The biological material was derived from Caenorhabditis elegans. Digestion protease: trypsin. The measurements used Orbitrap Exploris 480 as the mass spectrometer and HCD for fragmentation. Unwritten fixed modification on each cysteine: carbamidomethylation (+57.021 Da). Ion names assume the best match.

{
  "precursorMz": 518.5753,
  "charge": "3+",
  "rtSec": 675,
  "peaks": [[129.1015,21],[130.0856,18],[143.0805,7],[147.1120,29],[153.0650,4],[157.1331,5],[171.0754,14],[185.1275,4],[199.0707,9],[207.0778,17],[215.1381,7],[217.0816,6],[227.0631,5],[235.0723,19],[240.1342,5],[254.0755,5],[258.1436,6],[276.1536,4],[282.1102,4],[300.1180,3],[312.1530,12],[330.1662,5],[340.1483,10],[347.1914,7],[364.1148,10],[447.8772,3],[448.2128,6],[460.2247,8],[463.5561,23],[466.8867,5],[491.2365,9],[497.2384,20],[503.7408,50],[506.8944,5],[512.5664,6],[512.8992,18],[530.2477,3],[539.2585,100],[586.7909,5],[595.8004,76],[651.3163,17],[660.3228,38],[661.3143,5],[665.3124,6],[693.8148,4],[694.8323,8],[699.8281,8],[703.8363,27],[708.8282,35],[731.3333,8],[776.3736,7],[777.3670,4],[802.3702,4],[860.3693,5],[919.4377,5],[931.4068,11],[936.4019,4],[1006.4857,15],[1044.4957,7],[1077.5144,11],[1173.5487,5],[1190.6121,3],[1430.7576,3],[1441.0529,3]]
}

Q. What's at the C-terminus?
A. Residue: lysine (K).

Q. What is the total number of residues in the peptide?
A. Length: 14 residues.

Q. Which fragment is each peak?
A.
| m/z | ion |
|---|---|
| 129.10 | y1-18 |
| 130.09 | y1-17 |
| 147.11 | y1 |
| 157.13 | internal-LA-28 |
| 171.08 | b2-64 |
| 185.13 | internal-LA |
| 199.07 | internal-SE-18 |
| 207.08 | a2 |
| 217.08 | internal-SE |
| 235.07 | b2 |
| 258.14 | y2-18 |
| 276.15 | y2 |
| 300.12 | b3-64 |
| 330.17 | y3-17 |
| 347.19 | y3 |
| 364.11 | b3 |
| 460.22 | y8^2 |
| 497.24 | parent-64^3 |
| 503.74 | y9^2 |
| 512.57 | parent-18^3 |
| 512.90 | parent-17^3 |
| 539.26 | y10^2 |
| 586.79 | y11-18^2 |
| 595.80 | y11^2 |
| 651.32 | y12-18^2 |
| 660.32 | y12^2 |
| 694.83 | y13-18^2 |
| 703.84 | y13^2 |
| 919.44 | y8 |
| 1077.51 | y10 |

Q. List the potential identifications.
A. M[Oxidation]SELASGTREEAEK
Estimated probability: 99%

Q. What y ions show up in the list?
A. y1, y2, y3, y8, y9, y10, y11, y12 and y13.